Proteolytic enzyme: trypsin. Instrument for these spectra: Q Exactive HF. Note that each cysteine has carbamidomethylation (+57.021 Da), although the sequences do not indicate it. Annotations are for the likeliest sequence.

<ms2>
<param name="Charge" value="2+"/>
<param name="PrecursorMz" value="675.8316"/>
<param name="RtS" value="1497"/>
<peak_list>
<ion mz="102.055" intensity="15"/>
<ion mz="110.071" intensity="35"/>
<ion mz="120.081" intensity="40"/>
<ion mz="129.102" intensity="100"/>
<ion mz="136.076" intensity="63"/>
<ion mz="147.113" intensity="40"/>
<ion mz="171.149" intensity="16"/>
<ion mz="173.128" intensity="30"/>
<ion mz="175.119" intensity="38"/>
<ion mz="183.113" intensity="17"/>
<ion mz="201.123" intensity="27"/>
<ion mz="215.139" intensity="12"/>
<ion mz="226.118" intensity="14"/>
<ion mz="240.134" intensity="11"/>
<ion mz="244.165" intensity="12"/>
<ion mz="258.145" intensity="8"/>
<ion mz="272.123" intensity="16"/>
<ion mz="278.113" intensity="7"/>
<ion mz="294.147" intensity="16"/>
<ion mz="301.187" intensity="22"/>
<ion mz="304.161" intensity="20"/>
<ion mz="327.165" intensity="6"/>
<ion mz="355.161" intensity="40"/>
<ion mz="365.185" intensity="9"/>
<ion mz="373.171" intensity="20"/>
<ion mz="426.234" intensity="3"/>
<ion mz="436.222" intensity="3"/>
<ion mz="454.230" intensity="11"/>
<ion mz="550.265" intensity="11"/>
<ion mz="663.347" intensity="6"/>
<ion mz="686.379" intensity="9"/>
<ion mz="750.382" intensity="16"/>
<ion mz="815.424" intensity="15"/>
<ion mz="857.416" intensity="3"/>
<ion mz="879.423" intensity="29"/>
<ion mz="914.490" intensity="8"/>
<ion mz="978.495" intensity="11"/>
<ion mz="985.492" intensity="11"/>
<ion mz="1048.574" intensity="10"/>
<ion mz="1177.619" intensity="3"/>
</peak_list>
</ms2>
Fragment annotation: 147.113 is y1; 294.147 is y2; 365.185 is y3; 436.222 is y4; 550.265 is y5; 663.347 is y6; 750.382 is y7; 879.423 is y8; 978.495 is y9; 272.123 is b3; 373.171 is b4; 129.102 is y1-H2O; 301.187 is y3-CH4SO; 686.379 is y7-CH4SO; 815.424 is y8-CH4SO; 914.490 is y9-CH4SO; 355.161 is b4-H2O; 454.230 is b5-H2O; 102.055 is imm. E
Possible sequences:
- GDVTVESINAAM[+15.9949]K	almost certain
Mods: oxidation on M12 | Calculated mass: 1349.6497 Da | Share of listed intensity explained: 51% | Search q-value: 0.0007